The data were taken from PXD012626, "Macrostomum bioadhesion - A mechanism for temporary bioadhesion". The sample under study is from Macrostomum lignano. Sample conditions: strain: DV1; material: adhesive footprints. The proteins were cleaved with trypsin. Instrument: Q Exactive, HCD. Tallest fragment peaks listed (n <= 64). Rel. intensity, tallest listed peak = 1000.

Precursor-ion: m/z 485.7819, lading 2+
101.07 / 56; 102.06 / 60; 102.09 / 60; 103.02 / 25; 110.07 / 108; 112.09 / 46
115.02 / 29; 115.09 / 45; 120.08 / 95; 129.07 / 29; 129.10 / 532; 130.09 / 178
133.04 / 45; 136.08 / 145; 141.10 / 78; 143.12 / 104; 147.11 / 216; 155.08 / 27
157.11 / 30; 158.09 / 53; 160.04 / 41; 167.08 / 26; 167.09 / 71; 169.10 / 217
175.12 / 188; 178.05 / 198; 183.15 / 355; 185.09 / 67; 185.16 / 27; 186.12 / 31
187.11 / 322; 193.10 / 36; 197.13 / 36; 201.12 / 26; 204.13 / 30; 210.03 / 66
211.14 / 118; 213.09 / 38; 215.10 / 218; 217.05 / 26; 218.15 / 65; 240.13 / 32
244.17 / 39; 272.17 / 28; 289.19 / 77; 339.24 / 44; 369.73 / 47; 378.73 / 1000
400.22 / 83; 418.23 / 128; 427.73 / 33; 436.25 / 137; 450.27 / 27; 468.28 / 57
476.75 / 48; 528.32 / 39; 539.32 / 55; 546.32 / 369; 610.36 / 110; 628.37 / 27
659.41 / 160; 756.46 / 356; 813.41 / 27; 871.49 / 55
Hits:
* VDPIKEAAK | 99%
PTMs: none | Molecular formula: C43H75N11O14 | Calculated monoisotopic mass: 969.5495 Da | Matched intensity: 69% | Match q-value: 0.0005 | Residues whose order the peaks leave open: none
Interpreted peaks: 147.11 y1; 218.15 y2; 289.19 y3; 418.23 y4; 546.32 y5; 659.41 y6; 756.46 y7; 378.73 y7^2+; 871.49 y8; 436.25 y8^2+; 215.10 b2; 129.10 y1-H2O; 130.09 y1-NH3; 201.12 y2-NH3; 400.22 y4-H2O; 528.32 y5-H2O; 369.73 y7-H2O^2+; 427.73 y8-NH3^2+; 187.11 a2; 183.15 PI-CO internal; 185.09 DP-CO internal; 211.14 PI internal; 213.09 DP internal; 339.24 PIK internal; 468.28 PIKE internal; 539.32 PIKEA internal; 610.36 PIKEAA internal; 102.06 E immonium